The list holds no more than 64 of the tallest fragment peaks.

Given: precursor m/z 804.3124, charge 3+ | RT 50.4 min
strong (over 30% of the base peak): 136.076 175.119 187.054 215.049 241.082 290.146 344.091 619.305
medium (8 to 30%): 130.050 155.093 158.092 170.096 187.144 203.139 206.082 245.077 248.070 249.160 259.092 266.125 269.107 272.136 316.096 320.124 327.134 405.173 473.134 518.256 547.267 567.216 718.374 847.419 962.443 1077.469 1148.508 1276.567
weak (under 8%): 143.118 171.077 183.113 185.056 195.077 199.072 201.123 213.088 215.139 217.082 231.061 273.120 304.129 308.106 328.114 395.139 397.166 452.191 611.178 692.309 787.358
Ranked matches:
* C(+39.99)AEESC(+57.02)FMHQADDEVTLDDR [moderate]
Neutral mass: 2409.915 Da
Marked peaks: 158.092 y1-NH3; 175.119 y1; 183.113 int VT-H2O; 187.054 a2; 187.144 int TL-CO; 199.072 int ES-H2O; 201.123 int VT; 215.049 b2; 215.139 int TL; 217.082 int ES; 231.061 int DD; 241.082 int EE-H2O; 245.077 int DE; 248.070 int SC(+57.02); 259.092 int EE; 266.125 int HQ; 269.107 int MH; 272.136 y2-H2O; 273.120 y2-NH3; 290.146 y2; 308.106 int C(+57.02)F; 316.096 a3; 344.091 b3; 395.139 int SC(+57.02)F; 397.166 int MHQ; 405.173 y3; 452.191 int HQAD; 473.134 b4; 518.256 y4; 619.305 y5; 718.374 y6; 847.419 y7; 962.443 y8; 1077.469 y9; 1148.508 y10; 1276.567 y11

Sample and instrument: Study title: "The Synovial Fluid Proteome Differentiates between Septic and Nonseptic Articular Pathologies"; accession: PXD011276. In terms of species, the sample is from Equus caballus. Conditions of this sample: material: synovial fluid; health: healthy; collection: post mortem, abattoir; extract: ProteoMiner low-abundance protein enrichment, on-bead tryptic digest. Protease used: trypsin. Spectra were acquired on Q Exactive.